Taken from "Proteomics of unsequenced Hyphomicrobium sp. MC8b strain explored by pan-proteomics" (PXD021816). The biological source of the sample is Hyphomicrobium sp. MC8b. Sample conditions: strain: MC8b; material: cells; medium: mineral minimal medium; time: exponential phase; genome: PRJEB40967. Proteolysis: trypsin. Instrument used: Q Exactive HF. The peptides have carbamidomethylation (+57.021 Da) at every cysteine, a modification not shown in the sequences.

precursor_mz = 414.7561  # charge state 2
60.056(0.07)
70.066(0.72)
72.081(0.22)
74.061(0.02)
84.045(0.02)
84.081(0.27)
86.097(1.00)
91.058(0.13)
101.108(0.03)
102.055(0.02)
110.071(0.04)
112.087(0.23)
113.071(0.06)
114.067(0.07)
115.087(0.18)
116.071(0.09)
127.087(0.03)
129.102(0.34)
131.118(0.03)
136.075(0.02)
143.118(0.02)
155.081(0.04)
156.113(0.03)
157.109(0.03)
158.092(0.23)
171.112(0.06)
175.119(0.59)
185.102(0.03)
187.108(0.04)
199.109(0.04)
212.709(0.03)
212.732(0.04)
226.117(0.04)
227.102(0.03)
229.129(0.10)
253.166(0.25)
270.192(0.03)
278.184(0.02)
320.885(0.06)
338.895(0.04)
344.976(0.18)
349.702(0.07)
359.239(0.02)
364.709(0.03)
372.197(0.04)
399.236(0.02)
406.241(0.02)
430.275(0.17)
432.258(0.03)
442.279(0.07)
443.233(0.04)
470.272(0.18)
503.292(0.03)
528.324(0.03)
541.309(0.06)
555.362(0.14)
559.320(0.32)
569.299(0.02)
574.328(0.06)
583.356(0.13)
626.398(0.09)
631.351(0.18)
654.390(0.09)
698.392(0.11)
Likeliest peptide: RLEAIAR
Match confidence: 95%
Precursor mass error: -0.1 ppm
Fragment matches: y(1) 175.119, y(3) 359.239, y(4) 430.275, y(5) 559.320, b(2) 270.192, b(3) 399.236, b(4) 470.272, b(5) 583.356, b(6) 654.390, y(1)-H2O 157.109, y(1)-NH3 158.092, y(2)-NH3 229.129, y(5)-H2O 541.309, b(2)-NH3 253.166, a(4) 442.279, a(5) 555.362, a(6) 626.398, parent-NH3++ 406.241, immonium E-H2O 84.045, immonium L/I 86.097, immonium E 102.055, immonium R-NH3 112.087